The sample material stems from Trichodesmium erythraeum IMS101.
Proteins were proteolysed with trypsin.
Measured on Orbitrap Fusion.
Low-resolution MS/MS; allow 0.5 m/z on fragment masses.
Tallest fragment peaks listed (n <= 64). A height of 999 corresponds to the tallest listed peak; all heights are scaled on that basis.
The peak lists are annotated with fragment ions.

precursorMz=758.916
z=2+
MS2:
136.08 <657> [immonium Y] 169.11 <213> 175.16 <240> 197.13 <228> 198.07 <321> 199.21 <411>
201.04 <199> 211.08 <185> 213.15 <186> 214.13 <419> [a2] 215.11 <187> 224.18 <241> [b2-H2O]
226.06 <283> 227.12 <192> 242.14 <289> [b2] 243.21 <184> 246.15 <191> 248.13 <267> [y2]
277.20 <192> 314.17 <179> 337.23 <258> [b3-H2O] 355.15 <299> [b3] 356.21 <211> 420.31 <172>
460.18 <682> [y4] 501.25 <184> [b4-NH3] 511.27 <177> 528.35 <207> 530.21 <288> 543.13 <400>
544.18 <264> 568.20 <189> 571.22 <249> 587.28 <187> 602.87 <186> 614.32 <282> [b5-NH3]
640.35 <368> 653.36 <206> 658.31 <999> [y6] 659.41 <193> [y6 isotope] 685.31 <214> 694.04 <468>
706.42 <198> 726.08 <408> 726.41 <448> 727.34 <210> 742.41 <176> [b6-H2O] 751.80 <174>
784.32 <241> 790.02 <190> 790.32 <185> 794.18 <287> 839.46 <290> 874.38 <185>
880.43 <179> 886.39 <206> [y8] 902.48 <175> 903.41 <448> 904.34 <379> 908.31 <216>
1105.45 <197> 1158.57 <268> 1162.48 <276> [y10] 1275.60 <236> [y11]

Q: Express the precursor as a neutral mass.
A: Computed: 1515.817 Da. Method: (m/z − 1.00728) × 2.

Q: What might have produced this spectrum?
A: {"QILYLEVPTPDTK": "confident"}

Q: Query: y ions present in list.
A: y2, y4, y6, y8, y10 and y11.

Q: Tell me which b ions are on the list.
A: b2 and b3.